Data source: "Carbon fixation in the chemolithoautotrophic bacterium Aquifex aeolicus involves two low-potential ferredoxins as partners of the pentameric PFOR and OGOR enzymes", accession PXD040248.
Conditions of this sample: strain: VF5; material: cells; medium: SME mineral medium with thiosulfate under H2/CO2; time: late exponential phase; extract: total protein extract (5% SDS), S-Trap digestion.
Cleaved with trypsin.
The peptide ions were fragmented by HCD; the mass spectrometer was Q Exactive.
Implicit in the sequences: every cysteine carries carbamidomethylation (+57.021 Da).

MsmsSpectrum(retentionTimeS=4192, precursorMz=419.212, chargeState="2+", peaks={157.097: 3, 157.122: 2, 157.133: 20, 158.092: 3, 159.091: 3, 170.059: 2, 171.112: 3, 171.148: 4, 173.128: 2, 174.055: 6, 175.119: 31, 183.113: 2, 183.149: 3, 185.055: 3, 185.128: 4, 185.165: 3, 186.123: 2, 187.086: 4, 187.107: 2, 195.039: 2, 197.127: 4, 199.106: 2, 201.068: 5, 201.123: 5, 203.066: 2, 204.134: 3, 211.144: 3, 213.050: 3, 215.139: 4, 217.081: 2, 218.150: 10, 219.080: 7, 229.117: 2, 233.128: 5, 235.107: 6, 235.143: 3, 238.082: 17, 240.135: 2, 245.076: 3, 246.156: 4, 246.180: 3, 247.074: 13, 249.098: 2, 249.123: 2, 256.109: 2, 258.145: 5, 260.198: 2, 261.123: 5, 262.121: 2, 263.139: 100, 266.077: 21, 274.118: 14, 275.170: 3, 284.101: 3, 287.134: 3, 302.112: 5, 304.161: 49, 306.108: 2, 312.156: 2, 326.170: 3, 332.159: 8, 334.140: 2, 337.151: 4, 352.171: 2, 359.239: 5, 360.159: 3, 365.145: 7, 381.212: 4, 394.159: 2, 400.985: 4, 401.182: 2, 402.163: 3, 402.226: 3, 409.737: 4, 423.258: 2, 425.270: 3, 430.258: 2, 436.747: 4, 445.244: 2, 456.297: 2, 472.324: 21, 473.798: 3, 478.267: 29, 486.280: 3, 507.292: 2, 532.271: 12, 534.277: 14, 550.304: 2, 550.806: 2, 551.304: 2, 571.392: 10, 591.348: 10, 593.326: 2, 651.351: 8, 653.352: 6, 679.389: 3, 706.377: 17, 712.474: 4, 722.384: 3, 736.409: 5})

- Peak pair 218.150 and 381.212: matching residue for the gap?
  Difference 163.062, in line with tyrosine (Y) (residue mass 163.063).

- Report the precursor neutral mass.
  Using (m/z − 1.00728) × 2, the mass is 836.409 Da.

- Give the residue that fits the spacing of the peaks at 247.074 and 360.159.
  Measured gap 113.085 versus residue mass 113.084: a match to leucine or isoleucine (L/I).

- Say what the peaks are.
  y2 +AK 218.150; y3 +Y 381.212; y4 +P 478.267; y5 +L 591.348; y6 +D 706.377; b2 +MD 247.074; b3 +L 360.159; y2-NH3 201.123; a2 219.080

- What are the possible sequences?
  MDLPYAK - good, 95%

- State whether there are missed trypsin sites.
  Zero.

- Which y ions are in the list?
  y2, y3, y4, y5 and y6.